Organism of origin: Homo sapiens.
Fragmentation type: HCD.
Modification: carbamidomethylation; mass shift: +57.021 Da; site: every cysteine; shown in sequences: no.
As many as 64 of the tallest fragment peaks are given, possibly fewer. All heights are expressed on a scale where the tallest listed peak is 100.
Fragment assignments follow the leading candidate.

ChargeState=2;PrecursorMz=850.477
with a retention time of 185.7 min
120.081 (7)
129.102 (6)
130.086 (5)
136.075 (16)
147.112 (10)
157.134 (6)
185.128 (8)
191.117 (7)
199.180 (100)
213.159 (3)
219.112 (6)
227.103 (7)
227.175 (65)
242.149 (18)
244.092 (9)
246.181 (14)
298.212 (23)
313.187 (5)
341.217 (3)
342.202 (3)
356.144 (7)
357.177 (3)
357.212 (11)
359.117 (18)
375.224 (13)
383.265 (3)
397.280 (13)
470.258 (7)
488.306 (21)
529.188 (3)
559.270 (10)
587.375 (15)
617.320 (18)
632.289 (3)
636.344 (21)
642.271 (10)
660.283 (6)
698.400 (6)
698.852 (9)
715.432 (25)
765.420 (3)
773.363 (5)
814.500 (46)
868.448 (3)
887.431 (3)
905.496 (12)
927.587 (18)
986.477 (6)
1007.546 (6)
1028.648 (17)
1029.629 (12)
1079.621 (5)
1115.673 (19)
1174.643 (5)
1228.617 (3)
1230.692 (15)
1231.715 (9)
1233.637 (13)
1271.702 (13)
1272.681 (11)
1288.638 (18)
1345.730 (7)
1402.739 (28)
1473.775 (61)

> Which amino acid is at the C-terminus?
K (lysine).

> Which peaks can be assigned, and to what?
- y1, 147.11
- y2, 246.18
- y3, 375.22
- y4, 488.31
- y5, 587.38
- y6, 715.43
- y7, 814.50
- y8, 927.59
- y10, 1115.67
- y11, 1230.69
- y12, 1345.73
- y13, 1402.74
- y14, 1473.78
- b2, 227.18
- b3, 298.21
- b5, 470.26
- b8, 773.36
- y1-H2O, 129.10
- y1-NH3, 130.09
- y3-H2O, 357.21
- y6-NH3, 698.40
- a2, 199.18
- int IA-CO, 157.13
- int IA, 185.13
- int IV, 213.16
- int IAG, 242.15
- int AGD, 244.09
- int IVQ, 341.22
- int VLE, 342.20
- int IAGD, 357.18
- int AGDD, 359.12

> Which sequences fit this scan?
LIAGDDSTIVQVLEVK [almost certain]

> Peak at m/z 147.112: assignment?
You are looking at y1 at m/z 147.112, which corresponds to the last residue (K), charge 1+.

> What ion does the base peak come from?
It is a2 at m/z 199.180: the first 2 residues (LI), charge 1+, minus CO.

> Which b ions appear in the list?
b2, b3, b5 and b8.